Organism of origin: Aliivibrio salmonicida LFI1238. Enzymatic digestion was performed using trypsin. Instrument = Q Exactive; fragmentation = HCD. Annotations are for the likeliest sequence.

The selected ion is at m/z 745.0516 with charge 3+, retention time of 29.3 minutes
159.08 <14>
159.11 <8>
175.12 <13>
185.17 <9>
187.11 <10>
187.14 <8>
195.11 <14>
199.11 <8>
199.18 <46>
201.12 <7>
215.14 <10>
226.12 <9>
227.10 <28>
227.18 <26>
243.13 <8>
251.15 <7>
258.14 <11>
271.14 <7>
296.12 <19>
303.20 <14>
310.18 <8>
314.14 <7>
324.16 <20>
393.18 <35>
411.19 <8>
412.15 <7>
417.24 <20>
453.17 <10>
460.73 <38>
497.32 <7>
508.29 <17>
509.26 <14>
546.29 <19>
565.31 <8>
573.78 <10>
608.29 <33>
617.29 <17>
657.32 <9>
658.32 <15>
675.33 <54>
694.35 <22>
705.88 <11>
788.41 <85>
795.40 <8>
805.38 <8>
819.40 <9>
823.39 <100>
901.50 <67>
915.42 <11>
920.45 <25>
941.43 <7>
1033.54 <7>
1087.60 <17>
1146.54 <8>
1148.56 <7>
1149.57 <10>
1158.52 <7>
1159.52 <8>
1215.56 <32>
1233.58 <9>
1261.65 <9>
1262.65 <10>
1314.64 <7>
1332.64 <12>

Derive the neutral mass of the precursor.
2232.133 Da, obtained as 3 × (m/z − 1.00728).

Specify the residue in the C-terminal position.
K = lysine.

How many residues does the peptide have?
21 residues in total.

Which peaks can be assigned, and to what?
{"y3": 303.20, "y4": 417.24, "y5": 546.29, "y6": 675.33, "y7": 788.41, "y8": 901.50, "y10": 1087.60, "y13 2+": 705.88, "b2": 159.08, "b3": 258.14, "b5": 508.29, "b6": 565.31, "b7": 694.35, "b8": 823.39, "b9": 920.45, "b9 2+": 460.73, "b10 2+": 509.26, "b11": 1146.54, "b11 2+": 573.78, "b12": 1233.58, "b12 2+": 617.29, "b13": 1332.64, "y6-H2O": 657.32, "b8-H2O": 805.38, "b12-H2O": 1215.56, "b12-H2O 2+": 608.29, "b13-H2O": 1314.64, "a8": 795.40, "int. SV-CO": 159.11, "int. SV": 187.11, "int. PP": 195.11, "int. EP-CO": 199.11, "int. II-CO": 199.18, "int. IE-CO": 215.14, "int. EP": 227.10, "int. II": 227.18, "int. IE": 243.13, "int. LH": 251.15, "int. NGV": 271.14, "int. PES-H2O": 296.12, "int. PES": 314.14, "int. EPP": 324.16, "int. PPES": 411.19, "int. HGEE": 453.17}

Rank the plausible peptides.
TGVLHGEEPPESVIIEENGVK
Match confidence: 0.99

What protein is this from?
Ribosomal RNA large subunit methyltransferase I (rlmI, B6EMK8), residues 171 to 191.

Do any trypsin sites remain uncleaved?
It has none.

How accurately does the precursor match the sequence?
The computed m/z is 745.0497; the error is therefore +2.5 ppm.